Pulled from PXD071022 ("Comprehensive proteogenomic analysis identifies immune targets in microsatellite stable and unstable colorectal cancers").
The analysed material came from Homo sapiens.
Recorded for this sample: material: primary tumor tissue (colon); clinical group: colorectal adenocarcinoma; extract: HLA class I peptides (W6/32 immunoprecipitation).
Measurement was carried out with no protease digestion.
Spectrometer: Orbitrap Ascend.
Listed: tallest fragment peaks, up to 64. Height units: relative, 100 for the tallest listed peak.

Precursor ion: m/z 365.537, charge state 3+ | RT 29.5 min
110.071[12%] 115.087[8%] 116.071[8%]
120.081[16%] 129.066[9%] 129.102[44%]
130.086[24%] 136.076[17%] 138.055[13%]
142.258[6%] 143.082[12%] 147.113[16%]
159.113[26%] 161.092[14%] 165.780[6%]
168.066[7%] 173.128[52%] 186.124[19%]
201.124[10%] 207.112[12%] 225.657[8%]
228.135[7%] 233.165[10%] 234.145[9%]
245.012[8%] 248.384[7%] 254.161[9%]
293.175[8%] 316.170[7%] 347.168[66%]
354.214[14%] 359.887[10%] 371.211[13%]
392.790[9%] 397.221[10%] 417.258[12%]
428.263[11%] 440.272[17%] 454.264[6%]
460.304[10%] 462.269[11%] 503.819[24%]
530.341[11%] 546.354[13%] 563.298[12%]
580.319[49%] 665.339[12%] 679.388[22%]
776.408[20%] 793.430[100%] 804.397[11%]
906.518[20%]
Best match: TSLNVYRNK
P(correct): 0.99
Elemental formula: C47H79N15O15; Intensity explained: 41%; Protein match: Complex I assembly factor TIMMDC1, mitochondrial (TIMMDC1, Q9NPL8); Position in protein: 154-162; Protein's organism: Homo sapiens; Neutral mass: 1093.589 Da; Order taken from the database: T1-S2, R7-N8
Fragment matches: 129.102 -> y(1)-18, 130.086 -> y(1)-17, 136.076 -> Y immonium, 147.113 -> y(1), 161.092 -> a(2), 397.221 -> y(6)^2, 417.258 -> y(3), 563.298 -> y(4)-17, 580.319 -> y(4), 679.388 -> y(5), 776.408 -> y(6)-17, 793.430 -> y(6), 906.518 -> y(7)